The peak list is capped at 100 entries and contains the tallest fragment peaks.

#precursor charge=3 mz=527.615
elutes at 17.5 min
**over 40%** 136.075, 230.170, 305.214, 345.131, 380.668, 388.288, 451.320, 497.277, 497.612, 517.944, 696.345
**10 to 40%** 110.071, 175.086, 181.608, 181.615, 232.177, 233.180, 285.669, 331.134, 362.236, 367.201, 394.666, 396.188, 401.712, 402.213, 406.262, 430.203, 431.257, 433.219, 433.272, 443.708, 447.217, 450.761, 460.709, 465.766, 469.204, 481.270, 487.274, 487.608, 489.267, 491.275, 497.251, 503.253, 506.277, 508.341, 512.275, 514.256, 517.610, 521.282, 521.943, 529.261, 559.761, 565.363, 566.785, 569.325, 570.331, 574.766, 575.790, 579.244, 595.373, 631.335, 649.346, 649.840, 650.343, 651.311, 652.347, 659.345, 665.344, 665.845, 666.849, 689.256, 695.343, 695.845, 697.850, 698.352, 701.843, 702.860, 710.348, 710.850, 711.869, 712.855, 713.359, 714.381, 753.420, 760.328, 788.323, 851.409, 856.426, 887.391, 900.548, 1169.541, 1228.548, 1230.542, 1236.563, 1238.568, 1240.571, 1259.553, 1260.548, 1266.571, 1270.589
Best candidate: [TMTpro]-GC[Carbamidomethyl]EVVVSGK[TMTpro] with a calcium ion in place of two protons (+37.947 Da) (unlocalised) (toss-up)
Precursor neutral mass: 1579.823 Da
Assignments:
- tag ion, 305.214
- b1, 362.236
- y1, 451.320
- y2, 508.341
- y7-H2O++, 521.282
- prec-NH3+++, 521.943
- y3, 595.373
- b3, 689.256
- a4, 760.328
- b4, 788.323
- b5, 887.391

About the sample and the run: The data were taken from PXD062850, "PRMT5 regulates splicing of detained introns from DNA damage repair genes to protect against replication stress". The sample material stems from Homo sapiens. Experimental condition: material: Merkel cell carcinoma cells. The proteins underwent trypsin digestion. Instrument and fragmentation method: Orbitrap Eclipse, HCD.